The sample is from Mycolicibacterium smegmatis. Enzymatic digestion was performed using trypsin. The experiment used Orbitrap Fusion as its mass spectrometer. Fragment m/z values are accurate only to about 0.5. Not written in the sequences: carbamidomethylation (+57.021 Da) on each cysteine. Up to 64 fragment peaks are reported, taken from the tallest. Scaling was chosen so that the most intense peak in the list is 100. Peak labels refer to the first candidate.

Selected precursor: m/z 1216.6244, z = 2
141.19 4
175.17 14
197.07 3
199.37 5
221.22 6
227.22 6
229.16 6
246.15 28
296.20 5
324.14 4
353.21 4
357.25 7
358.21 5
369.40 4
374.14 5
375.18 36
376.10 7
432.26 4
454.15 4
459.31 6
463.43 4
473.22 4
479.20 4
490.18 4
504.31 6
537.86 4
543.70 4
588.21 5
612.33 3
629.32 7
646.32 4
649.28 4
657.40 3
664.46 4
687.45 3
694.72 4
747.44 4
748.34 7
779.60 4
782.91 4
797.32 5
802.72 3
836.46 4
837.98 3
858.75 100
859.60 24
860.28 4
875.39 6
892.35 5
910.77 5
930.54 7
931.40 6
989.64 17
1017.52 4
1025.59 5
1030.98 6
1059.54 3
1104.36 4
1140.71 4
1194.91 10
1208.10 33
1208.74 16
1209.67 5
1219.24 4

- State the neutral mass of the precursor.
  2431.234 Da. Working: subtract the proton mass 1.00728 from the m/z, then multiply by 2.

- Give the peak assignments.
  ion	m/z
y1+ +R	175.17
y2+ +A	246.15
y3+ +E	375.18
y4+ +D	490.18
y6+ +GV	646.32
y7+ +T	747.44
y8+ +Q	875.39
y10+ +AL	1059.54
y17++	858.75
y19++ +FD	989.64
b2+ +IL	227.22
b8+	930.54
y2-NH3+	229.16
y3-H2O+	357.25
y4-NH3+	473.22
y6-NH3+	629.32
precursor-H2O++	1208.10
y3+ iso1	376.10

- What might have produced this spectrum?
    ILVEFDGRPSASTALQTGVDEAR [firm, 99%]

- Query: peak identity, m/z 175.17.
  m/z 175.17, ion y1+, the last residue (R), charge 1+.

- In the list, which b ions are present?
  b2 and b8.

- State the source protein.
  Universal stress protein family protein (MSMEG_5245, A0R2V3), residues 145 to 167.